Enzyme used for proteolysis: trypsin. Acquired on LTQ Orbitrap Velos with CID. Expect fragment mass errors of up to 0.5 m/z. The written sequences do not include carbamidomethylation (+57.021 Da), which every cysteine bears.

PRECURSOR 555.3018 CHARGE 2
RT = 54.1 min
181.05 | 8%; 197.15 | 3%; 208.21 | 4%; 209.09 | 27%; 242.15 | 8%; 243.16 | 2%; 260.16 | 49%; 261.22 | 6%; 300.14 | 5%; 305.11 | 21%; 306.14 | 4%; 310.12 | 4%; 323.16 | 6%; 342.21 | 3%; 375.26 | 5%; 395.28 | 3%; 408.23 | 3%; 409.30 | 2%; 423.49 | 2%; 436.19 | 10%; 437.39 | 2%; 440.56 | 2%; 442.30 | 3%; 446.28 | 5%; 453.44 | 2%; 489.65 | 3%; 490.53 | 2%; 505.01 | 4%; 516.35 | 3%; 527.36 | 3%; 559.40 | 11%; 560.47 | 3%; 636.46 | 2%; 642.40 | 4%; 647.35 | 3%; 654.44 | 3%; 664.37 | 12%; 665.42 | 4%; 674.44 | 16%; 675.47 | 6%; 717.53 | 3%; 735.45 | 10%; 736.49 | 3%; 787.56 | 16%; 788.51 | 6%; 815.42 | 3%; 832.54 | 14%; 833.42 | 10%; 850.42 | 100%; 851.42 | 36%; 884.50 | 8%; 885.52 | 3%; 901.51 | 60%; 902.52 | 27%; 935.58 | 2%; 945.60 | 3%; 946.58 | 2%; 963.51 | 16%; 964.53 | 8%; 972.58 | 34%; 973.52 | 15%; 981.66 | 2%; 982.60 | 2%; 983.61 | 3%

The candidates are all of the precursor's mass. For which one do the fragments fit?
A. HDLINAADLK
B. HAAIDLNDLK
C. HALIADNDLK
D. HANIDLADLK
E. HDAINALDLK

D (HANIDLADLK). Totals of matched b and y ions: 8 for A, 10 for B, 11 for C, 15 for D and 8 for E.

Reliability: confident, 99%
Ion assignments: 260.16 y2; 375.26 y3; 446.28 y4; 559.40 y5; 674.44 y6; 787.56 y7; 901.51 y8; 972.58 y9; 209.09 b2; 323.16 b3; 436.19 b4; 664.37 b6; 735.45 b7; 850.42 b8; 963.51 b9; 242.15 y2-18; 884.50 y8-17; 305.11 b3-18; 647.35 b6-17; 832.54 b8-18; 181.05 a2; 408.23 a4; 437.39 b4+i; 560.47 y5+i; 665.42 b6+i; 675.47 y6+i; 736.49 b7+i; 788.51 y7+i; 851.42 b8+i; 885.52 y8-17+i; 902.52 y8+i; 964.53 b9+i; 973.52 y9+i